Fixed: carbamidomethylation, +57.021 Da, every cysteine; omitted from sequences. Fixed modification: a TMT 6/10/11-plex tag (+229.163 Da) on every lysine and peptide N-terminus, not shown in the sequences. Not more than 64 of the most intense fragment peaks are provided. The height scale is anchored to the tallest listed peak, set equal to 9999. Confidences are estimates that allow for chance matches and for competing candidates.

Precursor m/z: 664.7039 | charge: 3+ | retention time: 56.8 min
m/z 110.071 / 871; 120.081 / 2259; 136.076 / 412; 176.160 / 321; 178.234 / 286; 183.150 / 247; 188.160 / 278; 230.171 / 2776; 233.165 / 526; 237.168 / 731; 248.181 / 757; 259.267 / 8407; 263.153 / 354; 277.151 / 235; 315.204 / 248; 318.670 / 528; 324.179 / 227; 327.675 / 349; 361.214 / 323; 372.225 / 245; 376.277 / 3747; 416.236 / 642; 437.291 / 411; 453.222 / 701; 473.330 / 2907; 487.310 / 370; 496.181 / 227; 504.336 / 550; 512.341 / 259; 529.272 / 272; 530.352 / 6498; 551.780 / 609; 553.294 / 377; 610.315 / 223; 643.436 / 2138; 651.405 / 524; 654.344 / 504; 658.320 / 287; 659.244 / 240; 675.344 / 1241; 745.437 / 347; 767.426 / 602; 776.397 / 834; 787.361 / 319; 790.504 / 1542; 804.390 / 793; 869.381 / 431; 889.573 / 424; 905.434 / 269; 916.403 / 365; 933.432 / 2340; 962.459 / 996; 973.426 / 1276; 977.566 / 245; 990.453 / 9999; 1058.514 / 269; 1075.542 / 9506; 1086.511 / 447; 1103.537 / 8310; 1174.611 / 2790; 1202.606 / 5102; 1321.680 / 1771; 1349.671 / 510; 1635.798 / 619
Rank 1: RCEEEGIVFIGPK (99%)
Chemical formula: C83[13C]8H148N20[15N]2O25S
Theoretical neutral mass: 1991.0916 Da
Matched intensity: 76%
Protein match: Pyruvate carboxylase (pyc, Q9KWU4)
Protein positions: 99-111
Organism: Bacillus subtilis
Measured neutral mass: 1991.090 Da
Stretches of unproven order: R1-E3
Interpreted peaks: y(1) 376.277 | y(2) 473.330 | y(2)++ 237.168 | y(3) 530.352 | y(4) 643.436 | y(5) 790.504 | y(6) 889.573 | b(3) 675.344 | b(4) 804.390 | b(5) 933.432 | b(6) 990.453 | b(7) 1103.537 | b(8) 1202.606 | b(9) 1349.671 | y(3)-H2O 512.341 | b(2)-NH3 529.272 | b(3)-NH3 658.320 | b(4)-NH3 787.361 | b(5)-NH3 916.403 | b(6)-NH3 973.426 | b(7)-NH3 1086.511 | a(4) 776.397 | a(5) 905.434 | a(6) 962.459 | a(7) 1075.542 | a(8) 1174.611 | a(9) 1321.680 | imm. F 120.081 | whole tag 230.171

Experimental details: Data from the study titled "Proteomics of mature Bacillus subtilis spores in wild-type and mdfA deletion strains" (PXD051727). Material from Bacillus subtilis PY79 was analysed. Experimental condition: strain: PY79; material: mature spores; extract: high pH reversed-phase peptide fraction; fraction: 4. Enzyme used for proteolysis: trypsin. Acquisition instrument: Orbitrap Fusion.